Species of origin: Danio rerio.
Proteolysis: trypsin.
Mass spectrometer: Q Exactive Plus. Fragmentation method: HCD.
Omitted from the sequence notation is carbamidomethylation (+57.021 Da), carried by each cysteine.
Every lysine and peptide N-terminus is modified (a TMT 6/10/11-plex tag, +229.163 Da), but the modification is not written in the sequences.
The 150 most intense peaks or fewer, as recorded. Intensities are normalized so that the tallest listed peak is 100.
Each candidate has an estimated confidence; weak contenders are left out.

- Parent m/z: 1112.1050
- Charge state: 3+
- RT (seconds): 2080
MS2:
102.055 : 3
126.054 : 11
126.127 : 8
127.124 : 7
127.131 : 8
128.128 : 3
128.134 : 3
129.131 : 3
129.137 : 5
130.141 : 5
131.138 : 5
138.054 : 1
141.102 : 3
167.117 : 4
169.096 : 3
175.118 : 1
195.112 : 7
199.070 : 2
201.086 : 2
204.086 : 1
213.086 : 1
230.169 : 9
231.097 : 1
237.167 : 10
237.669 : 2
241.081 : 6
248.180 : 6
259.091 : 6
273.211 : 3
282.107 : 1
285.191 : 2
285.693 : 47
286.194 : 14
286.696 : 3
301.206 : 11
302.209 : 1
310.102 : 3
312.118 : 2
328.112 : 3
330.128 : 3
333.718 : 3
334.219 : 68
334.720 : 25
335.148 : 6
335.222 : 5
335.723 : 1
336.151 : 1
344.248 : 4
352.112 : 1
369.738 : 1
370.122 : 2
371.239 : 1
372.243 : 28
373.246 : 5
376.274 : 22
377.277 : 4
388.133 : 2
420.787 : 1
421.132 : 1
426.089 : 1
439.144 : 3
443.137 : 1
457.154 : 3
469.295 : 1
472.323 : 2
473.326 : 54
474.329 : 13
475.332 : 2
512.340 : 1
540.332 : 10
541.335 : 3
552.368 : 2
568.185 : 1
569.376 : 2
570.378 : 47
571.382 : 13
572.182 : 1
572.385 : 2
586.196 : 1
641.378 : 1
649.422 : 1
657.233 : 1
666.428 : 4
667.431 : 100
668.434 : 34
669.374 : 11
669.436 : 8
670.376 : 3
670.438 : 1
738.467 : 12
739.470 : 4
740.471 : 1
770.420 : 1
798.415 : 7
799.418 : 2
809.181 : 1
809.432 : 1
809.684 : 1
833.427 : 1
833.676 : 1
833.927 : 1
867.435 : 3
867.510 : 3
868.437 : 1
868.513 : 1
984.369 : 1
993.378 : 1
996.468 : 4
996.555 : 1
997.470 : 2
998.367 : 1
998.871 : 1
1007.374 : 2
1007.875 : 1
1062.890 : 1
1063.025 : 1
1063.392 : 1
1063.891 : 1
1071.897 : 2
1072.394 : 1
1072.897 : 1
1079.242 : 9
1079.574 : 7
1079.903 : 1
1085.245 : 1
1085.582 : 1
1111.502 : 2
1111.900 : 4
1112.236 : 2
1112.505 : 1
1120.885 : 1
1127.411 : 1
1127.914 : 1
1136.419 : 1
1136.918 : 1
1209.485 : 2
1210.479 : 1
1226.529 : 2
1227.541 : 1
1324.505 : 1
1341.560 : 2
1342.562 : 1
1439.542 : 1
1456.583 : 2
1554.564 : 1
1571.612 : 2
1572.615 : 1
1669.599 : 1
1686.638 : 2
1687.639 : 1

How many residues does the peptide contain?
Its length is 25 residues.

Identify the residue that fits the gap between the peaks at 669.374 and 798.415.
The spacing comes out at 129.041. That corresponds to glutamate (E), residue mass 129.043.

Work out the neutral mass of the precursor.
3333.293 Da, found by subtracting 1.00728 from the m/z and multiplying the difference by 3.

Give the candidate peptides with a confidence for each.
AAPAEES[Phospho]EDDDDDDES[Phospho]EEEEAPPPK [secure]

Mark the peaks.
ion	m/z
y1+	376.274
y2+	473.326
y2++	237.167
y3+	570.378
y3++	285.693
y4+	667.431
y4++	334.219
y5+	738.467
y5++	369.738
y6+	867.510
y7+	996.555
b1+	301.206
b2+	372.243
b3+	469.295
b4+	540.332
b5+	669.374
b6+	798.415
b9+	1209.485
b10+	1324.505
b11+	1439.542
b12+	1554.564
b13+	1669.599
y3-H2O+	552.368
y4-H2O+	649.422
b7-H3PO4+	867.435
b10-H3PO4+	1226.529
b11-H3PO4+	1341.560
b12-H3PO4+	1456.583
b13-H3PO4+	1571.612
b14-H3PO4+	1686.638
a1+	273.211
a2+	344.248
a4+	512.340
a5+	641.378
a6+	770.420
internal AP-CO	141.102
internal PP-CO	167.117
internal AP	169.096
internal PP	195.112
internal AE	201.086
internal EE-CO	231.097
internal EE-H2O	241.081
internal EE	259.091
internal AEE-H2O	312.118
internal AEE	330.128
internal EEE-H2O	370.122
internal EEE	388.133
internal EES[Phospho]	426.089
imm(E)	102.055
whole tag	230.169
reporter ion	126.127
reporter ion	127.124
reporter ion	127.131
reporter ion	128.128
reporter ion	128.134
reporter ion	129.131
reporter ion	129.137
reporter ion	130.141
reporter ion	131.138
y2++ 13C	237.669
y3++ 13C	286.194
y3++ 13C2	286.696
b1+ 13C	302.209
y4++ 13C	334.720
y4++ 13C2	335.222
y4++ 13C3	335.723
b2+ 13C	373.246
y1+ 13C	377.277
y2+ 13C	474.329
y2+ 13C2	475.332
b4+ 13C	541.335
y3+ 13C	571.382
y3+ 13C2	572.385
y4+ 13C	668.434
y4+ 13C2	669.436
b5+ 13C	670.376
y4+ 13C3	670.438
y5+ 13C	739.470
y5+ 13C2	740.471
b6+ 13C	799.418
b7-H3PO4+ 13C	868.437
y6+ 13C	868.513
b9+ 13C	1210.479
b10-H3PO4+ 13C	1227.541
b11-H3PO4+ 13C	1342.562
b13-H3PO4+ 13C	1572.615
b14-H3PO4+ 13C	1687.639

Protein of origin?
Nucleolin (ncl, B8JLQ3), residues 156 to 180.